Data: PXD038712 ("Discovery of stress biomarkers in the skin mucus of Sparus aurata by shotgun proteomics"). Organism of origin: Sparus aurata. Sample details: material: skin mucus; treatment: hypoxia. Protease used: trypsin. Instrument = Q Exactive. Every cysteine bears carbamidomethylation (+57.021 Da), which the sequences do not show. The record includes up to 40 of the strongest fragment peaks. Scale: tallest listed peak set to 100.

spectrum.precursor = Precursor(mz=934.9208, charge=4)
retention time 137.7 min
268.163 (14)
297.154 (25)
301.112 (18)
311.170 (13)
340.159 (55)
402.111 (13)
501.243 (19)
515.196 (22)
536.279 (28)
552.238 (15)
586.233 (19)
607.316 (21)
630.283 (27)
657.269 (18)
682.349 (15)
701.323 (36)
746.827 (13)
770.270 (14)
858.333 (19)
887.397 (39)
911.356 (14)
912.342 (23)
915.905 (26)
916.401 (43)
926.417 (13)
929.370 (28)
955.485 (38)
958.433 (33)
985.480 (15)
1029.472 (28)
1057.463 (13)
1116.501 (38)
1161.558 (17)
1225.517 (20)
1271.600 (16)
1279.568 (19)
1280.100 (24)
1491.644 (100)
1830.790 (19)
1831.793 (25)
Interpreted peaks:
y(3) +YYR 501.243
y(4) +E 630.283
y(5) +A 701.323
y(6) +W 887.397
y(7) +A 958.433
y(8) +A 1029.472
y(9) +S 1116.501
y(10) +Y 1279.568
y(12) +PD 1491.644
y(16) 1830.790
y(16)^2 915.905
b(8) 858.333
b(9) +A 929.370
b(12) +PQA 1225.517
y(19)-NH3^2 1057.463
b(7)-NH3 770.270
b(9)-H2O 911.356
b(9)-NH3 912.342
int. APQ 297.154
int. APAA 311.170
int. QPGG 340.159
int. PQAPAA 536.279
int. PGGQPD 552.238
y(16)^2+i 916.401
y(16)+i 1831.793
Proposed peptide: DAWDNGQAAPQAPAAAAATQPGGQPDYSAAWAEYYR
Estimated confidence: probable, 90%
Other contenders: none in contention
Calculated monoisotopic mass: 3735.6615 Da
Mass error: -2.0 ppm
Source protein: Far upstream element (FUSE) binding protein 1 (FUBP1, A0A671VBB2)
Protein positions: 637-672
Measured neutral mass: 3735.654 Da